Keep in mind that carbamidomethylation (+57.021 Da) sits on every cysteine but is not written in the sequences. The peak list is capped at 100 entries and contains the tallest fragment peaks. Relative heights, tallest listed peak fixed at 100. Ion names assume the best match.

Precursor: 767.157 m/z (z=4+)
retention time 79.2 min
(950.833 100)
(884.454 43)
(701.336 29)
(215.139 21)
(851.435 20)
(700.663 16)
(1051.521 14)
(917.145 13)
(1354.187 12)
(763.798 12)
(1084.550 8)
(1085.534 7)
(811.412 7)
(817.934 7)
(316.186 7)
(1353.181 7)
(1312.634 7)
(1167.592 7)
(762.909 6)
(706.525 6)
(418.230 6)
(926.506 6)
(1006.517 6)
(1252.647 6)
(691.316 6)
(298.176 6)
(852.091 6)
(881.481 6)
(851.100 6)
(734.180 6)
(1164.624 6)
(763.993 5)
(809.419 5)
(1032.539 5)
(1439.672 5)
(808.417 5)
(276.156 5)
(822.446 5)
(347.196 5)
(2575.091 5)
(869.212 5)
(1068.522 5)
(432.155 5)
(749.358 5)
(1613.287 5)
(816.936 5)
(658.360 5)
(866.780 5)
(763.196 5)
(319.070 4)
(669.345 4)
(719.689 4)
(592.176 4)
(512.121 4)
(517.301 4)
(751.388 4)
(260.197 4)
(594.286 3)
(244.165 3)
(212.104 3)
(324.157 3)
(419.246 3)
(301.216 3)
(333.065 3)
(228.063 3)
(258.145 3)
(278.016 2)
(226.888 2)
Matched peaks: 276.16 = y2 | 347.20 = y3 | 418.23 = y4 | 517.30 = y5 | 816.94 = y15++ | 808.42 = y21+++ | 851.10 = y22+++ | 917.15 = y24+++ | 950.83 = y25+++ | 215.14 = b2 | 316.19 = b3 | 258.15 = y2-H2O | 751.39 = y14-H2O++ | 881.48 = y16-H2O++ | 298.18 = b3-H2O | 851.44 = y22+++ isotope
Candidate: TITVVQRQQCAFIQFATRQAAEVAAEK isolated at M+1
Probability correct: 85%
Runners-up: none
Monoisotopic mass: 3063.5924 Da | From protein: Pre-mRNA-splicing factor RBM22 (RBM22, Q9NW64) | Position in protein: 260-286 | Measured neutral mass: 3064.599 Da (M+1 peak)

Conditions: The biological source of the sample is Homo sapiens. Sample details: strain: U2OS; treatment: hydroxyurea; time: 2 h; extract: His10-SUMO-2 conjugate purification (denaturing). Enzyme: trypsin. The method of fragmentation was HCD.